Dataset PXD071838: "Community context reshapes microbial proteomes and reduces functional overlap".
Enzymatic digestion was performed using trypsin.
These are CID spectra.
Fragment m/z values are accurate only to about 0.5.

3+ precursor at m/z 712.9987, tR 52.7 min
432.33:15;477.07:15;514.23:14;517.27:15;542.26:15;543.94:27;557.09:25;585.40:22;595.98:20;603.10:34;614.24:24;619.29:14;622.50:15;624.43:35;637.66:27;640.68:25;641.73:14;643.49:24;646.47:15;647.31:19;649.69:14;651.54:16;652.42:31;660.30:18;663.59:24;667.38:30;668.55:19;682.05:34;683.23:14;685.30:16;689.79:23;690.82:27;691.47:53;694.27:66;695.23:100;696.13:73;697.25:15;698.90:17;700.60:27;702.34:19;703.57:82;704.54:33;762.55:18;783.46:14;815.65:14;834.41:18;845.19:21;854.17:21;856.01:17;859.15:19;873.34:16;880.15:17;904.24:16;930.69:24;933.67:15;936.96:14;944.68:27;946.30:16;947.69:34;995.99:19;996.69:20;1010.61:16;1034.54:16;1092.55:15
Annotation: 432.33 = y4, 947.69 = y9, 603.10 = y12²⁺ +TGV, 652.42 = y13²⁺ +V, 815.65 = y15²⁺ +YY, 834.41 = b6, 1034.54 = b8 +VT, 595.98 = b10²⁺ +GV, 995.99 = b18²⁺
ID: YDNDYYVTGVNESNATALK - fairly high, 90%
PTMs: none
Theoretical neutral mass: 2135.9647 Da
Taxon: Butyrivibrio fibrisolvens
Residues the ladder does not order: Y1-D4, G9-V10, N11-A15, T16-L18